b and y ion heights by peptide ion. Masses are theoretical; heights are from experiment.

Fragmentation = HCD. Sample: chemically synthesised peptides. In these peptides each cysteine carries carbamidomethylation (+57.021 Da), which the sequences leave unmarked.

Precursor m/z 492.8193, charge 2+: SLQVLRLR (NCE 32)
810.520,0.372 <b7>
784.515,0.397 <y6>
697.436,0.551 <b6>
656.457,0.346 <y5>
557.388,0.333 <y4>
449.303,0.333 <y7²⁺>
444.304,0.115 <y3>
428.250,0.179 <b4>
392.761,0.744 <y6²⁺>
349.221,0.026 <b6²⁺>
329.182,0.615 <b3>
328.732,0.090 <y5²⁺>
288.203,0.295 <y2>
279.198,0.026 <y4²⁺>
201.123,0.628 <b2>
175.119,1.000 <y1>

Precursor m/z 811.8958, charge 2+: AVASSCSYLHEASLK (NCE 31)
1452.679,0.510 <y13>
1381.642,0.500 <y12>
1363.595,0.130 <b13>
1294.610,0.470 <y11>
1276.563,0.140 <b12>
1207.578,0.390 <y10>
1205.526,0.070 <b11>
1076.483,0.090 <b10>
1047.547,0.510 <y9>
960.515,0.270 <y8>
939.424,0.050 <b9>
797.452,0.330 <y7>
776.377,0.130 <y14²⁺>
726.843,0.830 <y13²⁺>
691.324,0.520 <y12²⁺>
684.367,0.600 <y6>
663.277,0.040 <b7>
647.808,0.290 <y11²⁺>
604.292,0.180 <y10²⁺>
547.309,0.270 <y5>
418.266,0.290 <y4>
347.229,0.160 <y3>
329.182,0.110 <b4>
260.197,0.160 <y2>
242.150,0.440 <b3>
171.113,1.000 <b2>
147.113,0.240 <y1>

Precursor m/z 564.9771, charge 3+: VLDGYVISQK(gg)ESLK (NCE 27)
1145.652,0.160 <y9>
1046.584,0.630 <y8>
933.500,1.000 <y7>
846.468,0.180 <y6>
797.428,0.300 <y13²⁺>
740.886,0.680 <y12²⁺>
718.409,0.190 <y5>
683.372,0.140 <y11²⁺>
654.862,0.060 <y10²⁺>
647.340,0.120 <b6>
573.330,0.150 <y9²⁺>
548.271,0.220 <b5>
523.796,0.110 <y8²⁺>
476.271,0.140 <y4>
467.254,0.080 <y7²⁺>
347.229,0.090 <y3>
328.187,0.070 <b3>
260.197,0.040 <y2>
213.160,0.330 <b2>
147.113,0.140 <y1>

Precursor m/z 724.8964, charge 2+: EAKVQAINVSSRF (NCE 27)
1248.706,0.030 <y11>
1120.611,0.540 <y10>
1040.573,0.010 <b10>
1021.543,1.000 <y9>
953.541,0.050 <b9>
893.484,0.570 <y8>
854.473,0.020 <b8>
822.447,0.330 <y7>
740.430,0.090 <b7>
709.363,0.490 <y6>
660.375,0.270 <y12²⁺>
642.357,0.140 <b12²⁺>
627.346,0.100 <b6>
624.857,0.610 <y11²⁺>
595.320,0.100 <y5>
556.309,0.140 <b5>
511.275,0.020 <y9²⁺>
496.251,0.250 <y4>
428.250,0.500 <b4>
409.219,0.050 <y3>
329.182,0.240 <b3>
322.187,0.020 <y2>
201.087,0.020 <b2>

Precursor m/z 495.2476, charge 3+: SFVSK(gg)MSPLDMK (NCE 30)
1150.559,0.050 <y9>
1063.527,0.040 <y8>
821.390,0.490 <y7>
690.349,0.580 <y6>
663.346,0.040 <b5>
625.318,0.110 <y10²⁺>
603.317,1.000 <y5>
575.783,0.290 <y9²⁺>
532.267,0.230 <y8²⁺>
506.264,0.150 <y4>
421.208,0.040 <b4>
393.180,0.220 <y3>
345.678,0.030 <y6²⁺>
334.176,0.130 <b3>
302.162,0.190 <y5²⁺>
278.153,0.500 <y2>
235.108,0.800 <b2>
147.113,0.230 <y1>

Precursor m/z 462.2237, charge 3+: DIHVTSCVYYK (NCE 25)
920.418,0.020 <y7>
912.424,0.070 <b8>
819.371,0.100 <y6>
813.356,0.230 <b7>
732.339,0.200 <y5>
653.325,0.230 <b6>
635.318,0.210 <y10²⁺>
578.776,0.060 <y9²⁺>
572.308,0.660 <y4>
566.293,0.240 <b5>
473.239,1.000 <y3>
465.246,0.190 <b4>
410.189,0.040 <y6²⁺>
407.182,0.060 <b7²⁺>
366.673,0.110 <y5²⁺>
366.177,0.140 <b3>
310.176,0.350 <y2>
286.658,0.060 <y4²⁺>
283.650,0.020 <b5²⁺>
237.123,0.050 <y3²⁺>
229.118,0.020 <b2>
147.113,0.180 <y1>

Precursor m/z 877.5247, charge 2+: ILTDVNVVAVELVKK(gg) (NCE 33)
1527.874,0.200 <y13>
1426.826,0.130 <y12>
1311.799,0.150 <y11>
1212.731,0.620 <y10>
1098.688,0.350 <y9>
999.620,1.000 <y8>
900.551,0.750 <y7>
829.514,0.330 <y6>
755.430,0.190 <b7>
730.446,0.330 <y5>
656.361,0.190 <b6>
601.403,0.200 <y4>
542.318,0.110 <b5>
488.319,0.400 <y3>
443.250,0.230 <b4>
389.251,0.970 <y2>
328.223,0.090 <b3>
261.156,0.320 <y1>
227.175,0.420 <b2>